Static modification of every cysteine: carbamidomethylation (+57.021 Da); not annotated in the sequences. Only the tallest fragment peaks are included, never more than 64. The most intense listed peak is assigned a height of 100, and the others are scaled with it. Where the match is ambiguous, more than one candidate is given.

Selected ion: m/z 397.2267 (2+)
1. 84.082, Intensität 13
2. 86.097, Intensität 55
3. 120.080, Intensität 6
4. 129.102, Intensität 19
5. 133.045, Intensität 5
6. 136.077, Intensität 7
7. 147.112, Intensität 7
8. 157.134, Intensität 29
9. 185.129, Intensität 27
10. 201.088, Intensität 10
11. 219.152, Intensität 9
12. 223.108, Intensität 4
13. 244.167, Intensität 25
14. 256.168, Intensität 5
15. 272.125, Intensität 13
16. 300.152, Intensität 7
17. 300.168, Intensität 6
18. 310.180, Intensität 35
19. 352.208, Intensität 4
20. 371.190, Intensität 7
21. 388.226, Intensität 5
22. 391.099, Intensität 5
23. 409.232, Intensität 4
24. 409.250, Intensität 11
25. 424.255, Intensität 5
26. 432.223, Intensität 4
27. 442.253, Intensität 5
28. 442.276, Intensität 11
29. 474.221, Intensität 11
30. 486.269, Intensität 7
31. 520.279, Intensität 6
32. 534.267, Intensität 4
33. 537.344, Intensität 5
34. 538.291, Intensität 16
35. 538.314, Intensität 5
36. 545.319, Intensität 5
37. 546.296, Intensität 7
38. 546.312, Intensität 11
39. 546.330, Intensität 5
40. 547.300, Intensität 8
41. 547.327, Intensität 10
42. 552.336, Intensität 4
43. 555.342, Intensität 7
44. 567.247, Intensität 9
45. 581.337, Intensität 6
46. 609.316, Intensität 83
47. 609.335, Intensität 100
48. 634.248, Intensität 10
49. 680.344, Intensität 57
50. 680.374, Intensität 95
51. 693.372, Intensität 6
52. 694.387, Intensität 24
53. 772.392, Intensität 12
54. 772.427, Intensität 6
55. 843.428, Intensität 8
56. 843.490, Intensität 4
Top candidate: LAAEVYK
Confidence: 0.99
Could also be: none in contention
Modifications: none
Chemical formula: C37H60N8O11
Mass error: +0.9 ppm
Share of listed intensity explained: 50%
Bonds covered: 6 of 6
Protein: Afadin (AFDN, P55196)
Location: 198-204
Order not shown by the fragments: none
Fragment ions:
| m/z | ion |
|---|---|
| 84.082 | immonium K-NH3 |
| 86.097 | immonium L/I |
| 129.102 | y_1-H2O |
| 136.077 | immonium Y |
| 147.112 | y_1 |
| 157.134 | a_2 |
| 185.129 | b_2 |
| 201.088 | internal AE |
| 256.168 | b_3 |
| 272.125 | internal AAE |
| 310.180 | y_2 |
| 388.226 | precursor-H2O^2 |
| 409.250 | y_3 |
| 520.279 | y_4-H2O |
| 538.291 | y_4 |
| 609.316 | y_5 |
| 680.374 | y_6 |

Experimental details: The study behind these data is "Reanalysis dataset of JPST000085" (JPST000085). The sample was taken from Homo sapiens. The sample: strain: 585A1 induced pluripotent stem cell line; material: cells. The protease used was trypsin. Acquisition instrument: TripleTOF 5600.